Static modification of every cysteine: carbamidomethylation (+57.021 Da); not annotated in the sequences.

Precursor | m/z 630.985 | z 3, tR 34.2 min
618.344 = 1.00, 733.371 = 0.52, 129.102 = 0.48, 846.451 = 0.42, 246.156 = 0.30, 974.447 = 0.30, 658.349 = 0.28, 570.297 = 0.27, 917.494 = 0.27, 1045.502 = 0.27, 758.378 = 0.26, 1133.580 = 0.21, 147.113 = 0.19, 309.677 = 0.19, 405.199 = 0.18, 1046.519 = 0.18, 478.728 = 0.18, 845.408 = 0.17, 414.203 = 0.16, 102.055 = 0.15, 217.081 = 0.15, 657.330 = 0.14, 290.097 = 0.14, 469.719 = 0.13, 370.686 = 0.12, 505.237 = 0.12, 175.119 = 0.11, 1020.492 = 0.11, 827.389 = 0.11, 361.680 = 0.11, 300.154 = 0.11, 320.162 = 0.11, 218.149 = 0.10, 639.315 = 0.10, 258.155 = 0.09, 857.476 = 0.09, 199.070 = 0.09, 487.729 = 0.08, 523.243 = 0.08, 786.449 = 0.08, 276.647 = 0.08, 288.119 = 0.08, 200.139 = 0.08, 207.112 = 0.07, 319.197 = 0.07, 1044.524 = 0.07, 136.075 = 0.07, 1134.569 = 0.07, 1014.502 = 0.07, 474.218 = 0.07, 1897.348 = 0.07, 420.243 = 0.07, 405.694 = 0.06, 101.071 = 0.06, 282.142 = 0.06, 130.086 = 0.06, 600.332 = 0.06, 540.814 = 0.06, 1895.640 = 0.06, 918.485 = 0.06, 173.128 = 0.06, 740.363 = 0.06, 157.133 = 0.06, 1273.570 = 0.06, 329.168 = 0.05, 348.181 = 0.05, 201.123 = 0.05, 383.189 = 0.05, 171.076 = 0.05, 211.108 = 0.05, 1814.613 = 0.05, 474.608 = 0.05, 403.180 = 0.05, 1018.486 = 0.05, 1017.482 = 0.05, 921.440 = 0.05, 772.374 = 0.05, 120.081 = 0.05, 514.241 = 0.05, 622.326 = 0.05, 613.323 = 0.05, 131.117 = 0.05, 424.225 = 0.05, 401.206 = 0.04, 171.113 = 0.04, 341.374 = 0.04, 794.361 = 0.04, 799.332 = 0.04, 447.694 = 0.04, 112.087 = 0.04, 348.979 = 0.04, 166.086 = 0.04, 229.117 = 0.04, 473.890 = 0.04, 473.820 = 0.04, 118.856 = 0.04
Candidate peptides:
- RTPSQSTSEALDPTTTAK (prob. 0.99)
Elemental formula: C77H131N23O32
Calculated mass: 1889.9330 Da
Backbone bonds with an ion: 13 of 17
Protein's organism: Marchantia polymorpha
Order not shown by the fragments: R1-T2, P3-Q5, P13-T14
Peak assignments:
101.071 Imm-Q
102.055 Imm-E
112.087 Imm-R-NH3
129.102 y1-H2O
130.086 y1-NH3
147.113 y1
199.070 SE-H2O internal
200.139 y2-H2O
201.123 y2-NH3
217.081 SE internal
218.149 y2
229.117 LD internal
258.155 b2
276.647 b5-H2O 2+
288.119 SEA internal
300.154 ALD internal
309.677 y6 2+
319.197 y3
320.162 b6-H2O 2+
329.168 b6 2+
370.686 b7-H2O 2+
414.203 b8-H2O 2+
420.243 y4
424.225 b4-H2O
478.728 b9-H2O 2+
487.729 b9 2+
514.241 b10-H2O 2+
523.243 b10 2+
570.297 b5
600.332 y6-H2O
618.344 y6
639.315 b6-H2O
657.330 b6
733.371 y7
740.363 b7-H2O
758.378 b7
827.389 b8-H2O
845.408 b8
846.451 y8
917.494 y9
974.447 b9
Probable second peptide in the scan: SSDLAKPLSDAR, charge 2, m/z 630.33; its peaks: y1 175.119, y2 246.156, b3 290.097, b4 403.180, b5 474.218, y6 658.349, y7 786.449, y8 857.476, b10 1014.502

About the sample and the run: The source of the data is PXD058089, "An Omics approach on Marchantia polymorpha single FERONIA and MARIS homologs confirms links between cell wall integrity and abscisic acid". Organism: Marchantia polymorpha. Sample details: run type: fraction series; material: thallus with rhizoids; pooled conditions: Tak-1, Tak-2, Mpfer-1, Mpmri-1; extract: strong cation exchange fractionation; fraction: SCX fraction 7. The protein sample was treated with trypsin for digestion. How were the spectra acquired? On Q Exactive Plus, using HCD.